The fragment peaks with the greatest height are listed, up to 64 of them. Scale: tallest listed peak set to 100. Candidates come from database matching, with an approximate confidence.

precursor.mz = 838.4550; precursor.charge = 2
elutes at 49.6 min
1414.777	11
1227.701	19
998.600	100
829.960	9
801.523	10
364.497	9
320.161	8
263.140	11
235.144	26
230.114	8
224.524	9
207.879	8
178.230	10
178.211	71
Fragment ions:
y8 998.600
y10 1227.701
b2 263.140
b3 320.161
a2 235.144
TQ internal 230.114
Putative IDs:
- YVGETQPTGQIK(+114.04)IK [0.85]
PTMs: a diglycine remnant of ubiquitin on K12
Molecular formula: C74H122N20O24
Calculated monoisotopic mass: 1674.8941 Da
Backbone bonds with an ion: 4 of 13
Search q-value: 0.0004
Source protein: Deoxynucleoside triphosphate triphosphohydrolase SAMHD1 (SAMHD1, Q9Y3Z3)
Location: 456-469
Organism: Homo sapiens
Order not fixed by the main ion series: Y1-V2, T5-Q6, P7-K14

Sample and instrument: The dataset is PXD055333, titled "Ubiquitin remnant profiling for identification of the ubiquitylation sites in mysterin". Organism of origin: Homo sapiens. Conditions of this sample: strain: HEK293T; material: cells; genotype: mysterin RING finger mutant (H4014N) overexpression; extract: K-ε-GG ubiquitin remnant peptide enrichment. Protein cleavage by trypsin. These are HCD spectra acquired on Orbitrap Fusion Lumos.